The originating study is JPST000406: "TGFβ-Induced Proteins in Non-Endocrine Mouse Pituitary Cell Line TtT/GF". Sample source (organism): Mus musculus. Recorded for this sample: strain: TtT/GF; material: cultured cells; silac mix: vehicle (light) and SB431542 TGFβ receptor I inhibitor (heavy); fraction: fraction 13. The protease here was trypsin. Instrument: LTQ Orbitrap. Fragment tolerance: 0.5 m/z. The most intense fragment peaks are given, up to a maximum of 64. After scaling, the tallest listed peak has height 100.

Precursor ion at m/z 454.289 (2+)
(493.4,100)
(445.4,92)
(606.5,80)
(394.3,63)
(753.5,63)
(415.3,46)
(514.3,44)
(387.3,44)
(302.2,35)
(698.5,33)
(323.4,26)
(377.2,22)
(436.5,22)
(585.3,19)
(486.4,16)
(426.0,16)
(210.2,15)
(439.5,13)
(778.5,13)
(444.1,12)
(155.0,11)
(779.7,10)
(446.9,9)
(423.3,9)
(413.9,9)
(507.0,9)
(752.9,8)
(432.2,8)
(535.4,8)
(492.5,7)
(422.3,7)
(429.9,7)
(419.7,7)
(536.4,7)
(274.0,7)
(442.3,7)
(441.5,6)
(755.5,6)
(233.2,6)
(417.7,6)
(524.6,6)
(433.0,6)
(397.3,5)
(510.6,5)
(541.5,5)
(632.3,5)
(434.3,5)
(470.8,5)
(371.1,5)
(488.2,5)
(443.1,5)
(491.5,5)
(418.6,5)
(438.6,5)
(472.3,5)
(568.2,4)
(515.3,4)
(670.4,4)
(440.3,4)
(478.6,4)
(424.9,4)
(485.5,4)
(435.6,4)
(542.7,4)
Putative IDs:
- GPFLVALGK(+6)	firm
Modifications: a heavy SILAC label on K9; Share of listed intensity explained: 63%; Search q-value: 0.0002; Protein: PDZ and LIM domain protein 5 (Pdlim5, Q8CI51); Species: Mus musculus; Observed mass: 906.563 Da
Peak assignments: 493.4 is y5, 445.4 is precursor-H2O^2, 606.5 is y6, 394.3 is y4, 753.5 is y7, 415.3 is b4, 514.3 is b5, 302.2 is b3, 698.5 is b7, 323.4 is y3, 585.3 is b6, 426.0 is y8^2, 210.2 is y2, 155.0 is b2, 755.5 is b8, 397.3 is b4-H2O, 515.3 is b5 iso1